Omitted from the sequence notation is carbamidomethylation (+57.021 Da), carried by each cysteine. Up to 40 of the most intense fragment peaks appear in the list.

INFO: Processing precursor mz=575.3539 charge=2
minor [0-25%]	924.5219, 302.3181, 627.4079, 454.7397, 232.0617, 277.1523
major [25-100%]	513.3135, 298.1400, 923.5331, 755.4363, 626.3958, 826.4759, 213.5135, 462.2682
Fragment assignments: y4 at 513.3135, y5 at 626.3958, y6 at 755.4363, y7 at 826.4759, y8 at 923.5331, y8^2+ at 462.2682, PAE internal at 298.1400
Potential peptides:
  LLPAELPAK[Acetyl]R	0.99
Mods: acetylation on K9; Error: +1.3 ppm; Intensity explained: 78%; Bond coverage: 5 of 9; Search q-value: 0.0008; Taxon: Homo sapiens; Measured neutral mass: 1148.693 Da

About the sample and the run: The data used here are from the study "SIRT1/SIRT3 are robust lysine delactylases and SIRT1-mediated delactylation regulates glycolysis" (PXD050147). Material from Homo sapiens was analysed. HepG2 cell lysates were digested in solution with trypsin. Peptides were enriched with pan anti-Kla or pan anti-Kac antibody beads in NETN buffer, eluted with 0.1% TFA, and analysed label-free on a Q Exactive HF. Experimental condition: strain: HepG2; material: cells; health: hepatoblastoma; genotype: wild type; extract: lysine acetylation peptide enrichment (pan anti-Kac). The protein sample was treated with trypsin for digestion. Data were collected with HCD fragmentation on Q Exactive HF.